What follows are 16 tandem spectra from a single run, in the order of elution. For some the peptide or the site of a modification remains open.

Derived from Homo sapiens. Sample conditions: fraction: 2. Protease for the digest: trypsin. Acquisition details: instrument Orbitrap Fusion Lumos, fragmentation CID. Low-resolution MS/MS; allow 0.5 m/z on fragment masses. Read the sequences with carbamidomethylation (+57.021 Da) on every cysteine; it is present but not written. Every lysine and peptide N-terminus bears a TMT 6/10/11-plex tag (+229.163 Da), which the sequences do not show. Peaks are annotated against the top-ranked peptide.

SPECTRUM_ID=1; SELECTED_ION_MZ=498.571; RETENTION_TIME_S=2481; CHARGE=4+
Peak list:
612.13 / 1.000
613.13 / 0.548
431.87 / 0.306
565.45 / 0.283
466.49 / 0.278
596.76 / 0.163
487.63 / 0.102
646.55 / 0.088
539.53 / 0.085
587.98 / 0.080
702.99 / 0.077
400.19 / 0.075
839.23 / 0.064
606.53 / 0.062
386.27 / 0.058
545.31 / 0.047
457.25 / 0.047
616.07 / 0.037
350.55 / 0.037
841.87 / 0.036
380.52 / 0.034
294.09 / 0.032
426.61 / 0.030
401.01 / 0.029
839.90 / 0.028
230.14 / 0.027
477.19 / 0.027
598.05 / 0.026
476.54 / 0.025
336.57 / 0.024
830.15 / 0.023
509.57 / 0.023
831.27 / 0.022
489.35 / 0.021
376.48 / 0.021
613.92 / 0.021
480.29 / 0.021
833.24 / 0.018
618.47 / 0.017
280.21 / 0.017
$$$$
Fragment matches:
- y3^2, 431.87
- y4^2, 489.35
- b8^3 or y5^2, 539.53
- b6^2, 565.45
- y6^2, 596.76
- y7^2, 646.55
- y8^2, 702.99
Rank 1: KLVNTDKEK (confident)
Theoretical neutral mass: 1990.2598 Da; Organism: Homo sapiens

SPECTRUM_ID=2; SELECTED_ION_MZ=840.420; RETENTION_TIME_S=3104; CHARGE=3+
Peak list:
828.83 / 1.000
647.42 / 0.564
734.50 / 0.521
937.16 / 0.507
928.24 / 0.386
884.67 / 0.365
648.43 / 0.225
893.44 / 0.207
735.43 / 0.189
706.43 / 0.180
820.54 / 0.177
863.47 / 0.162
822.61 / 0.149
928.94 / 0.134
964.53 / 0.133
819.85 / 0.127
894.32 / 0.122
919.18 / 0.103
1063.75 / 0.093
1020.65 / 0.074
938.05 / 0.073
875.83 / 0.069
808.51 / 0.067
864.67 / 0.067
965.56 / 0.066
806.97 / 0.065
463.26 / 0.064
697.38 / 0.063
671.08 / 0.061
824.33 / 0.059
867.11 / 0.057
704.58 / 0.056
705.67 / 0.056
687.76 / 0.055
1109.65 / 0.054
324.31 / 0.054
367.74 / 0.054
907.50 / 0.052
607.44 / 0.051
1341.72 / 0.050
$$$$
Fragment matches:
- y4^2, 324.31
- y5^2, 367.74
- y2, 463.26
- b3, 607.44
- y4, 647.42
- y4 isotope, 648.43
- b11^2, 671.08
- b4, 706.43
- y5, 734.50
- y5 isotope, 735.43
- y14^2, 806.97
- b14-18^2, 819.85
- b5, 820.54
- b14^2, 828.83
- y6, 863.47
- y6 isotope, 864.67
- b15-18^2, 884.67
- b15^2, 893.44
- b16-18^2, 928.24
- b16^2, 937.16
- y7, 964.53
- y7 isotope, 965.56
- b19-18^2, 1063.75
- b8, 1109.65
Rank 1: TYLVNSSDSGSSQTESPSSK (confident)
Theoretical neutral mass: 2518.2441 Da; Organism: Homo sapiens

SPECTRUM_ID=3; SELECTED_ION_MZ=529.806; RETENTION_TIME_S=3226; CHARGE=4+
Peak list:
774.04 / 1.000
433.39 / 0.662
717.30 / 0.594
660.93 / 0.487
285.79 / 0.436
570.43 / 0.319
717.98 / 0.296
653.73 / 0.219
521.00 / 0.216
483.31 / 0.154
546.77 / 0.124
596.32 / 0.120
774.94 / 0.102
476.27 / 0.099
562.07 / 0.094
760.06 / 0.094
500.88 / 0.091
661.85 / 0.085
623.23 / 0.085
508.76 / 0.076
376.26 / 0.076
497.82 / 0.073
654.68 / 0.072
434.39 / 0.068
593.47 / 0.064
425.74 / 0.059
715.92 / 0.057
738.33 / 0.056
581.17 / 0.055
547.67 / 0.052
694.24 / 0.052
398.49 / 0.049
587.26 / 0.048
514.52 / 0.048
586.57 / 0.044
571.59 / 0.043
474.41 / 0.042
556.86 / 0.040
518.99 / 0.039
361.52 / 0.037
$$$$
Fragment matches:
- y3^2, 285.79
- y1, 376.26
- y2, 433.39
- y2 isotope, 434.39
- b5^2, 546.77
- b10^3, 562.07
- y3, 570.43
- y3 isotope, 571.59
- b6^2, 596.32
- b7^2, 660.93
- b8^2 or b4-18, 717.30
- b9^2, 774.04
Rank 1: ECSEKVELIHGK (confident)
Theoretical neutral mass: 2115.1967 Da; Organism: Homo sapiens

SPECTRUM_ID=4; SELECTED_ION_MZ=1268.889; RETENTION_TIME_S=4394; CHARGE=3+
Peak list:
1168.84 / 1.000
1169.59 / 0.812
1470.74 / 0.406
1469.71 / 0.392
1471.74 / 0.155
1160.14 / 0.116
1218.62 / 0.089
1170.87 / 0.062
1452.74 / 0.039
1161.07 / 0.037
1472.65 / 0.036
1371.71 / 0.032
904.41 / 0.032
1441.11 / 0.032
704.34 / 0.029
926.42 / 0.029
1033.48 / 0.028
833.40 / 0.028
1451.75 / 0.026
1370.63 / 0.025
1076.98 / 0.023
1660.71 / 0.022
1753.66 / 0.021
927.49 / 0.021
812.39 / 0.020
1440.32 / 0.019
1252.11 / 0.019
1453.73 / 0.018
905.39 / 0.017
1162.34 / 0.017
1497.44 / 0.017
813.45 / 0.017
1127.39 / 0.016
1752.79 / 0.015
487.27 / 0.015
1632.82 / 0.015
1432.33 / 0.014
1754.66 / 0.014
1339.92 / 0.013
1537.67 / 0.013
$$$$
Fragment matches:
- b2, 487.27
- y6, 704.34
- b5, 812.39
- y7, 833.40
- y8, 904.41
- y8 isotope, 905.39
- y9, 1033.48
- y21-17^2, 1160.14
- y21^2, 1168.84
- b12, 1370.63
- b13-18, 1451.75
- b13-17, 1452.74
- b13-17 isotope, 1453.73
- b13, 1469.71
- b13 isotope, 1470.74
Rank 1: QEPEVNGGSGDAVPSGNEVSENMEEEAENQAESR (probable)
Theoretical neutral mass: 3803.6503 Da; Organism: Homo sapiens

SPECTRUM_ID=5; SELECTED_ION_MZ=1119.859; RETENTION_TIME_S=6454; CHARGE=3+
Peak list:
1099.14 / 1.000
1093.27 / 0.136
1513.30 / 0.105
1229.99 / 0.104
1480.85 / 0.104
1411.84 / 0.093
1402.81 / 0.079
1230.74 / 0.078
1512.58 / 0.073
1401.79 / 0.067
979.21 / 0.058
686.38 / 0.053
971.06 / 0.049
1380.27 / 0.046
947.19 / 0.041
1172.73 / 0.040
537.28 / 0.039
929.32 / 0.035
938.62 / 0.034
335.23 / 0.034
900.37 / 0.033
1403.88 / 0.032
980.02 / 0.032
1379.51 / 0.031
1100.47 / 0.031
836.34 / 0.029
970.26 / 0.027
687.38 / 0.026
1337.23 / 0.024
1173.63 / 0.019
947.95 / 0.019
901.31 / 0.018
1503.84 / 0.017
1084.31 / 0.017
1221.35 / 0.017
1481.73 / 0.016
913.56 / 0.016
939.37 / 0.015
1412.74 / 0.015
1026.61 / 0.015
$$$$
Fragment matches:
- y2, 335.23
- y4, 537.28
- b4, 686.38
- b4 isotope, 687.38
- y7, 900.37
- y7 isotope, 901.31
- b6, 913.56
- b14^2, 929.32
- y16^2, 979.21
- b7, 1026.61
- y18^2, 1093.27
- b19^2, 1229.99
- b10, 1401.79
Rank 1: NLNDQVLFIDQGNRPLFEDM[Oxidation]TDSDCR (probable)
Theoretical neutral mass: 3356.5604 Da; Organism: Homo sapiens

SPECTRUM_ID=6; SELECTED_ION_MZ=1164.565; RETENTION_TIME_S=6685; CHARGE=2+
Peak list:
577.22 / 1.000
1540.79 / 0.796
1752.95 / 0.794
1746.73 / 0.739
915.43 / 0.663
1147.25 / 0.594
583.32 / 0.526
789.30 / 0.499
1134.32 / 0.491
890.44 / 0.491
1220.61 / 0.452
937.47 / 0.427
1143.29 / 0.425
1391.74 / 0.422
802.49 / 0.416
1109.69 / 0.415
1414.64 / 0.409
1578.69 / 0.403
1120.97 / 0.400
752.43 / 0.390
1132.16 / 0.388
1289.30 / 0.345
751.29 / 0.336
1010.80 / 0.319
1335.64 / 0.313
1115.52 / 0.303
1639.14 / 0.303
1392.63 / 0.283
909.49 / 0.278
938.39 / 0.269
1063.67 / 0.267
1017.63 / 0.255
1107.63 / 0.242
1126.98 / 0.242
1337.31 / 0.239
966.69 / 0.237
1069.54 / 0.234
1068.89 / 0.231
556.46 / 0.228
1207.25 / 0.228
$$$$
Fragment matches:
- y4, 577.22
- b5, 583.32
- b7, 751.29
- y6, 789.30
- y7, 890.44
- a8, 909.49
- b8, 937.47
- b8 isotope, 938.39
- b11, 1220.61
- y12, 1391.74
- y12 isotope, 1392.63
Rank 1: GAGPAPAWGPEAFTPDWESR (probable)
Theoretical neutral mass: 2327.1174 Da; Organism: Homo sapiens

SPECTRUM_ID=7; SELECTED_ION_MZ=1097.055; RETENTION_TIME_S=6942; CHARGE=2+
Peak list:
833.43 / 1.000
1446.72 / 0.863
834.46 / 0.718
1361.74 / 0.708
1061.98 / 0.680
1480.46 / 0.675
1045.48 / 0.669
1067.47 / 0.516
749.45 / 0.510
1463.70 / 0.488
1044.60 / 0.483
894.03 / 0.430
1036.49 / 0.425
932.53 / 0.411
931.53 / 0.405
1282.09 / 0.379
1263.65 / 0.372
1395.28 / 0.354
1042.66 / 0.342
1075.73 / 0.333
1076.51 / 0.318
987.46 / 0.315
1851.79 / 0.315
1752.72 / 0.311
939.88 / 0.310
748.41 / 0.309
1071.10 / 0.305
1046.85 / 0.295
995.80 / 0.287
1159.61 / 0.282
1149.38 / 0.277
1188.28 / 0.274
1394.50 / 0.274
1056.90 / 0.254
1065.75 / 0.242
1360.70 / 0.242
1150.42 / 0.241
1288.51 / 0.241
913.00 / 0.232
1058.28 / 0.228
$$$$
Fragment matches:
- y6, 833.43
- b6, 931.53
- b7, 1044.60
- y9, 1149.38
- y9 isotope, 1150.42
- b10, 1360.70
Rank 1: LVCESLINSDTLEWER (possible)

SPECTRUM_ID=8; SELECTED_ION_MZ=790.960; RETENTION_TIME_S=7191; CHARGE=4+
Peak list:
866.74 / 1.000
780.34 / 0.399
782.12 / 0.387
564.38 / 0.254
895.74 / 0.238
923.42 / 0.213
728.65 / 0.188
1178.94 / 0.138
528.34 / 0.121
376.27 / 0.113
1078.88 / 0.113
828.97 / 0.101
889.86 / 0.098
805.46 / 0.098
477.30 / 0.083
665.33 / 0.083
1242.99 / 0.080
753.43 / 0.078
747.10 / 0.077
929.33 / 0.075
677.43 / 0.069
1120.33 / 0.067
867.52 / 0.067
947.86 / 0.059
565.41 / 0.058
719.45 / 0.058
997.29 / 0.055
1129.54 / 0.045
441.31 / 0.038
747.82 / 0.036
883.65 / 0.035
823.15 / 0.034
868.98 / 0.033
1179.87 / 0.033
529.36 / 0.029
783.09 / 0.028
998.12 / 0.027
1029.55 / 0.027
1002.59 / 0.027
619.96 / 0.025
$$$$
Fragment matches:
- y1, 376.27
- y2, 477.30
- y3, 564.38
- y3 isotope, 565.41
- y4, 677.43
- b8^2, 728.65
- y5, 805.46
- b11^2, 883.65
- b13^2, 997.29
- b14^2, 1078.88
- b16^2, 1178.94
- b17^2, 1242.99
Rank 1: TILEWEPKPVNQVYTVQISTK (confident)
Theoretical neutral mass: 3159.8152 Da; Organism: Homo sapiens

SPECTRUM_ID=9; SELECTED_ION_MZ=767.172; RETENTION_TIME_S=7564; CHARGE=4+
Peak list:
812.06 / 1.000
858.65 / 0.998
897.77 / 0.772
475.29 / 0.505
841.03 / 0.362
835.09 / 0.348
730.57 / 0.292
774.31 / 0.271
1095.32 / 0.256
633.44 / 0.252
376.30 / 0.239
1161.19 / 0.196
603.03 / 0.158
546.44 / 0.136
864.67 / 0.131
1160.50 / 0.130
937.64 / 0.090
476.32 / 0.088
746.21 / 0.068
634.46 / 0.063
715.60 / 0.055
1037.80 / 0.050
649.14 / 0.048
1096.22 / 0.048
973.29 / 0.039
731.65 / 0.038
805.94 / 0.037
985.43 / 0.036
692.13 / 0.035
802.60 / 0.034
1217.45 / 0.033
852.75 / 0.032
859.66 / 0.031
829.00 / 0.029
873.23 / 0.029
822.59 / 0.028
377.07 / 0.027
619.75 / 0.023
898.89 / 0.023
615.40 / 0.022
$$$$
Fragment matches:
- y1, 376.30
- y2, 475.29
- y2 isotope, 476.32
- y3, 546.44
- b6^2, 603.03
- y4-18, 615.40
- y4, 633.44
- y4 isotope, 634.46
- b8^2, 715.60
- b10^2, 822.59
- b11^2, 873.23
- b12^2, 937.64
- b13^2, 973.29
- b14^2, 1037.80
- b15^2, 1095.32
- b16^2, 1160.50
- b17^2, 1217.45
Rank 1: EIVKFEPQVDTEAEDMISAVK (confident)
Theoretical neutral mass: 3064.6611 Da; Organism: Homo sapiens

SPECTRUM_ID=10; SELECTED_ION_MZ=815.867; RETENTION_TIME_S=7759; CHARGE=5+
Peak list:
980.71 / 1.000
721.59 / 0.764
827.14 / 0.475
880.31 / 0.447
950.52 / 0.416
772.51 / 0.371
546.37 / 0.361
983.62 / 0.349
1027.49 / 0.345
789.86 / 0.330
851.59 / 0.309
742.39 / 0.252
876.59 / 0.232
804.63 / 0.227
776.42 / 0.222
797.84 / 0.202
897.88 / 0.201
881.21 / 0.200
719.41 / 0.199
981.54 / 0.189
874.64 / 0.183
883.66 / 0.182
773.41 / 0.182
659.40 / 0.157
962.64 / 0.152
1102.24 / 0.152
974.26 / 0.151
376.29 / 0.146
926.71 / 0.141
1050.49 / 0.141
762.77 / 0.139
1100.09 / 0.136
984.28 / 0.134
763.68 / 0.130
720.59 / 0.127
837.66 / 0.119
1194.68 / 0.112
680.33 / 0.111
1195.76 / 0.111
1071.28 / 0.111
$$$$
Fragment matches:
- y1, 376.29
- y3 or b3, 546.37
- b4, 659.40
- y17^3, 680.33
- y11^2, 719.41
- b14^3, 742.39
- b5, 772.51
- b5 isotope, 773.41
- y6, 837.66
- b17^3 or b6-18, 851.59
- b18^3, 880.31
- y15^2, 926.71
- b20^3, 950.52
- b21^3, 983.62
- y24^3, 1102.24
- b9, 1194.68
Rank 1: DNSILPPLDKEKGETLLSPLVMCGPHGLK (probable)
Theoretical neutral mass: 4074.3033 Da; Organism: Homo sapiens

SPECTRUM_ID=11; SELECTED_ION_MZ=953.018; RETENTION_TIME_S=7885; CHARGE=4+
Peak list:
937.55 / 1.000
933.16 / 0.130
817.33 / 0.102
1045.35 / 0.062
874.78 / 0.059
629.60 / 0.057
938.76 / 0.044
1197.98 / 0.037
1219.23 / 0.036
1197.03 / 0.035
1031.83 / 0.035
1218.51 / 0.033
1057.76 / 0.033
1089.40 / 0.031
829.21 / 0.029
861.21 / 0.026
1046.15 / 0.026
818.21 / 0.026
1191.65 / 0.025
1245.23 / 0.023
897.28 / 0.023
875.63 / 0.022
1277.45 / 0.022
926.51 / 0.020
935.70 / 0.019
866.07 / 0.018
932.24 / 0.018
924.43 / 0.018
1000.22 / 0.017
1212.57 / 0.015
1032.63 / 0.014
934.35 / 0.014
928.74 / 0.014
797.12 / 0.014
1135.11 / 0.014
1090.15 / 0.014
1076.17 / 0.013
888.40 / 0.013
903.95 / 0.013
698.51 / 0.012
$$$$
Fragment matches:
- y9^2, 629.60
- y12^2, 817.33
- b10^2, 861.21
- y16^2, 1045.35
- b14^2, 1089.40
- b8-17, 1218.51
- b16^2, 1219.23
Rank 1: NLQLFM[Oxidation]ENKQPEDDLFDRLNTGILNK (probable)
Theoretical neutral mass: 3808.0438 Da; Organism: Homo sapiens

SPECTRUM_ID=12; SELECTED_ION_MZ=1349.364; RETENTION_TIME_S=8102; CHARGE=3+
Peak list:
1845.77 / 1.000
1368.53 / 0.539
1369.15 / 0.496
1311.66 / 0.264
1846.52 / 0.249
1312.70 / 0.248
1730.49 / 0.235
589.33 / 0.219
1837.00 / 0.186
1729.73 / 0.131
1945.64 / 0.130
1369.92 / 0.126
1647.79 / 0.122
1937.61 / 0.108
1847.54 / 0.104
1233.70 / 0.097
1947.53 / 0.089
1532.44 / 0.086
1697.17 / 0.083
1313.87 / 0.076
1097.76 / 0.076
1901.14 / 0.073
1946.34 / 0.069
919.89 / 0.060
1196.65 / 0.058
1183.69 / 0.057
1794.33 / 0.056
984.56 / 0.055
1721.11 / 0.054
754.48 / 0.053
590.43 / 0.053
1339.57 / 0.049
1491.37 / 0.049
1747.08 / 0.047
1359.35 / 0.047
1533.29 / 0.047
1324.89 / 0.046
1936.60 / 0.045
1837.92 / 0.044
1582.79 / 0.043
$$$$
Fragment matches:
- y5, 589.33
- y5 isotope, 590.43
- b5, 754.48
- b15^2, 919.89
- b7, 984.56
- b8, 1097.76
- b9, 1196.65
- b10, 1311.66
- b10 isotope, 1312.70
- y24^2, 1324.89
- y12, 1339.57
- y25-18^2, 1359.35
- y25^2, 1368.53
- b30^2, 1729.73
- y32^2, 1747.08
- b31^2, 1794.33
- b34^2, 1936.60
Rank 1: QPVTVTELVDSGILRPSTVNELESGQISYDEVGER (probable)
Theoretical neutral mass: 4045.0694 Da; Organism: Homo sapiens

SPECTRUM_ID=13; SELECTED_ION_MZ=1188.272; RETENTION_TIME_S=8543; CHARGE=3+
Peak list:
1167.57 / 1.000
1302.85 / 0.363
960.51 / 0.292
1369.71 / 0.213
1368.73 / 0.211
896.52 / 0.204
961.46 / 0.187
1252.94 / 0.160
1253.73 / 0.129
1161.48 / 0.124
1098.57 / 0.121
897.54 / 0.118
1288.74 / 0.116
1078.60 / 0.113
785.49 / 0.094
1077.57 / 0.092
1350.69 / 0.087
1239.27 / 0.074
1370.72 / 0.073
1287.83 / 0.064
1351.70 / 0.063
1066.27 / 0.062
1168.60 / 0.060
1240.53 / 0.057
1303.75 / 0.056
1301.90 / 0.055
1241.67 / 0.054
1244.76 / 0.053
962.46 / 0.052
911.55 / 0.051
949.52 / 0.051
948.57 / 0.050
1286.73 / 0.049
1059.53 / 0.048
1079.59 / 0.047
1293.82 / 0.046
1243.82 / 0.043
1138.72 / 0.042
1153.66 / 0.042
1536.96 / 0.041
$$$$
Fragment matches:
- b5, 785.49
- b6, 948.57
- y8, 960.51
- y8 isotope, 961.46
- b7, 1077.57
- b8, 1240.53
- b8 isotope, 1241.67
- b19^2, 1252.94
- b9, 1368.73
- b9 isotope, 1369.71
Rank 1: LEEALYEYQPLQIETYGPHVPELEM[Oxidation]LGR (probable)
Theoretical neutral mass: 3561.7904 Da; Organism: Homo sapiens

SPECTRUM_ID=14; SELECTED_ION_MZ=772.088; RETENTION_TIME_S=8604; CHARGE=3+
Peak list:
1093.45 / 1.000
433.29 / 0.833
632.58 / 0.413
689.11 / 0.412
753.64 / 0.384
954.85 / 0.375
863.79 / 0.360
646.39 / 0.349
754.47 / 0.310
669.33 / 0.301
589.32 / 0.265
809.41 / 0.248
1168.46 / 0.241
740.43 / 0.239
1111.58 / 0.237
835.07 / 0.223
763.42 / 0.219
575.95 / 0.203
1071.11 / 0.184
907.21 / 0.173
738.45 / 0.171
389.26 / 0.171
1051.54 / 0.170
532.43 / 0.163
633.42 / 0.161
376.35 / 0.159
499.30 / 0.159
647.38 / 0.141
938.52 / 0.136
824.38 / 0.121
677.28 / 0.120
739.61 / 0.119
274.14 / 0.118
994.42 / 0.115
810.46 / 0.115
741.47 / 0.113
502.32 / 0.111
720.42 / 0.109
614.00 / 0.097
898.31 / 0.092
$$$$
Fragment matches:
- y2, 274.14
- y3, 389.26
- b7^2, 433.29
- b3, 499.30
- y4, 502.32
- b10^2, 575.95
- y5, 589.32
- b11^2, 632.58
- y6, 646.39
- y6 isotope, 647.38
- b5, 669.33
- b12^2, 689.11
- a6, 740.43
- b13^2, 753.64
- y7, 809.41
- y7 isotope, 810.46
- b14^2, 835.07
- b15^2, 863.79
- b16^2, 907.21
- y8, 938.52
- b17-18^2, 954.85
- y9, 1051.54
Rank 1: GPDGLVPGDLILEYGSLDVR (confident)
Theoretical neutral mass: 2313.2419 Da; Organism: Homo sapiens

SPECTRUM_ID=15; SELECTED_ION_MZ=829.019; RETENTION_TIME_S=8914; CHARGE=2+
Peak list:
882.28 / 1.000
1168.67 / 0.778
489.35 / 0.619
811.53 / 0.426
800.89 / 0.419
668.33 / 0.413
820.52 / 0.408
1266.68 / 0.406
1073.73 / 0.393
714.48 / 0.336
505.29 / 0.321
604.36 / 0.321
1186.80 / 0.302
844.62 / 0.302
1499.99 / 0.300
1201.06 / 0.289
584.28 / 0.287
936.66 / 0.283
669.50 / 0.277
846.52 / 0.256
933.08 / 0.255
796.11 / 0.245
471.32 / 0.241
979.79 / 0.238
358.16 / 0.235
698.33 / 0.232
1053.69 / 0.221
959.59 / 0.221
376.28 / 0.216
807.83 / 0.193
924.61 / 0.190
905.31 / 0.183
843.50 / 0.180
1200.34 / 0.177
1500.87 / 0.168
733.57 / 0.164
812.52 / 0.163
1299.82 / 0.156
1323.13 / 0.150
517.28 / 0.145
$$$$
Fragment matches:
- b1, 358.16
- y1, 376.28
- b2, 471.32
- y2, 489.35
- b3, 584.28
- y3, 604.36
- b4, 698.33
- y4, 733.57
- b5, 811.53
- b5 isotope, 812.52
- y5, 846.52
- b6, 924.61
- y6, 959.59
- b7, 1053.69
- y7, 1073.73
- b8, 1168.67
- y8, 1186.80
- y9, 1299.82
Rank 1: QIINLLEDLK (confident)
Theoretical neutral mass: 1656.0228 Da; Organism: Homo sapiens

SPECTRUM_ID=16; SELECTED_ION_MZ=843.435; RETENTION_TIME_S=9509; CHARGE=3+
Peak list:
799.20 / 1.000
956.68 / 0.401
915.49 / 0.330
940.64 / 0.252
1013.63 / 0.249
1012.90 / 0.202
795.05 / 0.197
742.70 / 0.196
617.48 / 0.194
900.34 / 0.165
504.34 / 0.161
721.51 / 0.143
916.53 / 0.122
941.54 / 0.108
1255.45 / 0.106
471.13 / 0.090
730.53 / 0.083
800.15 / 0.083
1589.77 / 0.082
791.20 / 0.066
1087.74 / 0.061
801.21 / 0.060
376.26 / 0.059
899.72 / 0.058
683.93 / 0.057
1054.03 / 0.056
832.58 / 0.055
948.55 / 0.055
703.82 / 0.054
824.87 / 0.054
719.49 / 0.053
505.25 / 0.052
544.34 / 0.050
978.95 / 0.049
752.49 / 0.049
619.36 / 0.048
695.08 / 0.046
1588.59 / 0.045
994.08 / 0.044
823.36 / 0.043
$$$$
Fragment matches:
- y1, 376.26
- y6^2, 471.13
- y2, 504.34
- y2 isotope, 505.25
- y7^2, 544.34
- y3, 617.48
- b8-18^2, 619.36
- b9^2, 721.51
- y4, 730.53
- b10^2, 795.05
- b12^2, 900.34
- y6, 940.64
- y6 isotope, 941.54
- b13^2, 956.68
- b14^2, 1012.90
- y7, 1087.74
- b8, 1255.45
- b10, 1588.59
Rank 1: DM[Oxidation]WPDDSYWFPLLLQK (probable)
Theoretical neutral mass: 2527.2863 Da; Organism: Homo sapiens